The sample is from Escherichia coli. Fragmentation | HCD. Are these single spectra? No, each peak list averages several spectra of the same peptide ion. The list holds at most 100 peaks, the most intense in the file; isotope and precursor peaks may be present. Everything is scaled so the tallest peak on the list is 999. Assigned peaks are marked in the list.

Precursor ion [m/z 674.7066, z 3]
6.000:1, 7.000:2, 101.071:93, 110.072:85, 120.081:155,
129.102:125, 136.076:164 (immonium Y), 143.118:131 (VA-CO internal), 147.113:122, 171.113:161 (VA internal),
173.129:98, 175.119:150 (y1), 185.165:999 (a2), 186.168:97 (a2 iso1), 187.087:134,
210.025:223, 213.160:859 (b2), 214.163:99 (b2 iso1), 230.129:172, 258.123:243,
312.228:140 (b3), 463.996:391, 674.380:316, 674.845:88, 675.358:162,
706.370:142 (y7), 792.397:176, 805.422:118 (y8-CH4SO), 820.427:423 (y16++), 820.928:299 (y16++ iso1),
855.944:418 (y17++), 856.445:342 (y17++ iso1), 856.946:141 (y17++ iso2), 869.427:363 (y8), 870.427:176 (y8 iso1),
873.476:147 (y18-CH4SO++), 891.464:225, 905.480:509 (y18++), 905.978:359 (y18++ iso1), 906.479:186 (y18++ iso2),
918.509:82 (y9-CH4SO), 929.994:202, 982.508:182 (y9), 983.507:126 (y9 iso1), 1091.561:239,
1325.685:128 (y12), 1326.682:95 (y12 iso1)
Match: IVVAGGSLTELIYAM(ox)GAGKR, 0.90
PTMs: oxidation on M15; Calculated mass: 2021.0979 Da; Matched intensity: 68%; Backbone bonds with an ion: 8 of 19